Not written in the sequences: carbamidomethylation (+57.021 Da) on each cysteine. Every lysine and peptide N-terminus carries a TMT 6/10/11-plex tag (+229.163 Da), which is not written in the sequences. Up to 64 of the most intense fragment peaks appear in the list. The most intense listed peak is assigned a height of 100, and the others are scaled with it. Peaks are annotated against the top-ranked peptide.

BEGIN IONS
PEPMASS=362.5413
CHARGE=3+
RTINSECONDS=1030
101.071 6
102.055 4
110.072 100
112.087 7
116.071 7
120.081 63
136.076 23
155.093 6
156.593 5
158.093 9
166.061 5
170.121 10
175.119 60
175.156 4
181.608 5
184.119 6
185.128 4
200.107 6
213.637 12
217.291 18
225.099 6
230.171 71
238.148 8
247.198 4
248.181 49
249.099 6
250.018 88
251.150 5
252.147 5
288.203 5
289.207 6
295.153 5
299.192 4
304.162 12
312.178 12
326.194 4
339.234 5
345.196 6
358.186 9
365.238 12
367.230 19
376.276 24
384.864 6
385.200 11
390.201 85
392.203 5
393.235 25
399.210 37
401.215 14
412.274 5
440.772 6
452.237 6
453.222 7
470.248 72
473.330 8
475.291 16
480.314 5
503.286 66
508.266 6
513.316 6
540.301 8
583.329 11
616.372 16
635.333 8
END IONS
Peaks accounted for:
175.119  y1
312.178  y2
156.593  y2²⁺
399.210  y3
200.107  y3²⁺
470.248  y4
583.329  y5
390.201  b1
503.286  b2
616.372  b3
158.093  y1-NH3
295.153  y2-NH3
452.237  y4-H2O
453.222  y4-NH3
475.291  a2
185.128  int. LA
225.099  int. SH
110.072  H immonium
112.087  R-NH3 immonium
230.171  intact tag
Best candidate: CLLASHR [firm, 99%]
Modified residues: only the fixed ones
Elemental formula: C43[13C]4H81N14[15N]O12S
Calculated monoisotopic mass: 1084.6014 Da
Precursor error: +0.6 ppm
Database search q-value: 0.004
Source protein: Conserved oligomeric Golgi complex subunit 2 (Cog2, A6KJ08)
Protein positions: 415-421
Neutral mass: 1084.602 Da
Peptide ends: one end was not made by the enzyme

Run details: organism=Rattus norvegicus. Sample conditions: material: adenohypophysis; multiplexed conditions: negative control and GnRH (gonadorelin) treated. The digesting enzyme was trypsin. Spectra were acquired by HCD fragmentation; the instrument was Q Exactive HF.